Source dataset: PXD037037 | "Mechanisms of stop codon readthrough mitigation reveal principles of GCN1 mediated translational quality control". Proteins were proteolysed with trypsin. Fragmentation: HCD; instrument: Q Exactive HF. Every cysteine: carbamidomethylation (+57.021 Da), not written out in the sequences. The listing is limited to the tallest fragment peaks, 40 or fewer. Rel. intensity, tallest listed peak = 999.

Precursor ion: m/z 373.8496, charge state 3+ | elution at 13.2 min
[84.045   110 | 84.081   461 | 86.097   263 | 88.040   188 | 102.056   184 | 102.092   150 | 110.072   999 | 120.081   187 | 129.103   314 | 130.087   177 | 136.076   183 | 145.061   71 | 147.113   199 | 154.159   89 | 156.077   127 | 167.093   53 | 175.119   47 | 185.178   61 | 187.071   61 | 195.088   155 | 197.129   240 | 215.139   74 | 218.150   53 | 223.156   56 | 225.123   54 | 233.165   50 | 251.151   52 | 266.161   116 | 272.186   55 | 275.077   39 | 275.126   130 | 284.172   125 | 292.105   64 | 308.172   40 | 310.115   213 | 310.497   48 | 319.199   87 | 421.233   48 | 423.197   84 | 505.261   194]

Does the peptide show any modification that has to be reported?
Negative.

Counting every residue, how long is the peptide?
Peptide length = 9 residues.

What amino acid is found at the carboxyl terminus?
Lysine, written K.

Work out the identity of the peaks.
- 147.113: y(1)
- 284.172: y(2)
- 421.233: y(3)
- 310.115: b(3)
- 423.197: b(4)
- 129.103: y(1)-H2O
- 130.087: y(1)-NH3
- 266.161: y(2)-H2O
- 292.105: b(3)-H2O
- 88.040: a(1)
- 145.061: a(2)
- 167.093: internal GH-CO
- 195.088: internal GH
- 223.156: internal HL-CO
- 251.151: internal HL
- 275.126: internal HH
- 308.172: internal GHL
- 84.045: imm. E-H2O
- 84.081: imm. K-NH3
- 86.097: imm. L/I
- 102.056: imm. E
- 110.072: imm. H
- 120.081: imm. F

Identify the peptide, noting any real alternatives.
DGHLFEHHK, probability 99%

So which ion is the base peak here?
Assignment for m/z 110.072: imm. H, i.e. the immonium ion of histidine.

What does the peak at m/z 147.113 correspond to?
Identity of m/z 147.113: y(1) - the last residue (K), charge 1+.

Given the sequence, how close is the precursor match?
theoretical_mz=373.8492; error=+1.1 ppm.

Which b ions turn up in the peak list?
b3 and b4.